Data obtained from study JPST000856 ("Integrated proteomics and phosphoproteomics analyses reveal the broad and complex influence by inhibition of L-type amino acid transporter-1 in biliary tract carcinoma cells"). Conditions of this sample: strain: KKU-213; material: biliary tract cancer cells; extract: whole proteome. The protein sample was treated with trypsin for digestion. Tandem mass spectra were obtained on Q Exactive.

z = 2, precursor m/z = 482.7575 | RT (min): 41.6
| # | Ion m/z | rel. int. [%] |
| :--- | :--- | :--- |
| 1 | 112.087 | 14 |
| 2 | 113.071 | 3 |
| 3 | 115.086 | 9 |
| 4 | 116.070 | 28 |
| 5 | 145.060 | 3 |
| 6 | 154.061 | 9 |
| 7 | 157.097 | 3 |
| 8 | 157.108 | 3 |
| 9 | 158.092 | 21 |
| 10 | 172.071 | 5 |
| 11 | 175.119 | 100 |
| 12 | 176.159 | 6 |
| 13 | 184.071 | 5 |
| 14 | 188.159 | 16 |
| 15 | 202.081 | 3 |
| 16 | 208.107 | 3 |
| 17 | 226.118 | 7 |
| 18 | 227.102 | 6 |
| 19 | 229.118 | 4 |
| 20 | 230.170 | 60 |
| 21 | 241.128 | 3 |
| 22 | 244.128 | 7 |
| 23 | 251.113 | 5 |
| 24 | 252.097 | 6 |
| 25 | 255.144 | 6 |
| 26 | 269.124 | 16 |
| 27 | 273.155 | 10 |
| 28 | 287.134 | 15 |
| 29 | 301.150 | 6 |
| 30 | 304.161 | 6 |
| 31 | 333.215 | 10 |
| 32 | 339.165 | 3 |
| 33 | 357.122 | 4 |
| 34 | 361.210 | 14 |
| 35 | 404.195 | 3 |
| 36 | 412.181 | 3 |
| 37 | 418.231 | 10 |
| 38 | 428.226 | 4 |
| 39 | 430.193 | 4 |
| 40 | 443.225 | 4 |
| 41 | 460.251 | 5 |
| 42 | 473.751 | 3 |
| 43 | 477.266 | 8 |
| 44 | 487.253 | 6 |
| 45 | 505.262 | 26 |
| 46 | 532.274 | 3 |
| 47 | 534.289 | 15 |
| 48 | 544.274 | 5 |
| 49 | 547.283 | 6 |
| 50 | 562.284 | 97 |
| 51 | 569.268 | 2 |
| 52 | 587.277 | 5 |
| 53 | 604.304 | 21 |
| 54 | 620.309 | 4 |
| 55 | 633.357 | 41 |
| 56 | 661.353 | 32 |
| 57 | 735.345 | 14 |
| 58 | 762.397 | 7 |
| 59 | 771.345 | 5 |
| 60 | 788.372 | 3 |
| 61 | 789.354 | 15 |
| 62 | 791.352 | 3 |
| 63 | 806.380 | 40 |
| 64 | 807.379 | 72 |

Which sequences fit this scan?
[TMT6plex]-MGSGVER, probability 99%

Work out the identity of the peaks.
| m/z | ion |
|---|---|
| 175.119 | y1 |
| 304.161 | y2 |
| 460.251 | y4 |
| 547.283 | y5 |
| 604.304 | y6 |
| 361.210 | b1 |
| 418.231 | b2 |
| 505.262 | b3 |
| 562.284 | b4 |
| 661.353 | b5 |
| 157.108 | y1-H2O |
| 158.092 | y1-NH3 |
| 287.134 | y2-NH3 |
| 443.225 | y4-NH3 |
| 587.277 | y6-NH3 |
| 487.253 | b3-H2O |
| 544.274 | b4-H2O |
| 333.215 | a1 |
| 477.266 | a3 |
| 534.289 | a4 |
| 633.357 | a5 |
| 473.751 | precursor-H2O++ |
| 145.060 | int(GS) |
| 157.097 | int(GV) |
| 184.071 | int(GSG-H2O) |
| 202.081 | int(GSG) |
| 226.118 | int(SGV-H2O) |
| 229.118 | int(VE) |
| 244.128 | int(SGV) |
| 301.150 | int(GSGV) |
| 112.087 | imm(R-NH3) |
| 230.170 | whole tag |

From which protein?
Heterogeneous nuclear ribonucleoprotein M (HNRNPM, P52272), residues 511 to 517.

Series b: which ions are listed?
b1, b2, b3, b4 and b5.